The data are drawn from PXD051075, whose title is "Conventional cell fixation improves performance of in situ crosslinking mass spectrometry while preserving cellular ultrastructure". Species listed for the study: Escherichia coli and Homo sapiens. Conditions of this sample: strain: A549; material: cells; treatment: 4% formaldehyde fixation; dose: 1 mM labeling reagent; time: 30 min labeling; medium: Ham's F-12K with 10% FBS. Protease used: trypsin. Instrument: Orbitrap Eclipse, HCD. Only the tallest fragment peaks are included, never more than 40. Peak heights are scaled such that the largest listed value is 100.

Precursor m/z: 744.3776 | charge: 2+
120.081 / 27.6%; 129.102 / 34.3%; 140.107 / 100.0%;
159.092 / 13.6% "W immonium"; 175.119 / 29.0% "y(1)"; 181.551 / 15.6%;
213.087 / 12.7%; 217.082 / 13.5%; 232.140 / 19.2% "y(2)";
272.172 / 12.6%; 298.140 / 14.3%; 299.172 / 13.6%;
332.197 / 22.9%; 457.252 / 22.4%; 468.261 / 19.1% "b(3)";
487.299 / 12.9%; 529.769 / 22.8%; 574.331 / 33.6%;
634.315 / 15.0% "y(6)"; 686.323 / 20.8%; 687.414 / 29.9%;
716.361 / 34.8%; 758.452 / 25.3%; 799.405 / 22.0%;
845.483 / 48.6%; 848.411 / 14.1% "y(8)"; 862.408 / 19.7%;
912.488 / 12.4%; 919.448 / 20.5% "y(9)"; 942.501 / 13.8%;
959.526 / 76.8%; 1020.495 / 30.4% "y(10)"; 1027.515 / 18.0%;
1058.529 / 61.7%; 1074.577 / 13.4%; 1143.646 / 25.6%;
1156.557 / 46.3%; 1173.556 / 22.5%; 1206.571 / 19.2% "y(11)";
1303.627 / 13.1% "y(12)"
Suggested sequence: K[Propionyl]PWTAVDTSVDGR
Estimated probability: 85%
Molecular formula: C65H102N18O22; Calculated monoisotopic mass: 1486.7416 Da; Mass error: -0.6 ppm; Share of listed intensity explained: 19%; Backbone bonds with an ion: 8 of 12; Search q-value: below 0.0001; From protein: Cation-independent mannose-6-phosphate receptor (IGF2R, P11717); Residues: 1104-1116; Observed mass: 1486.741 Da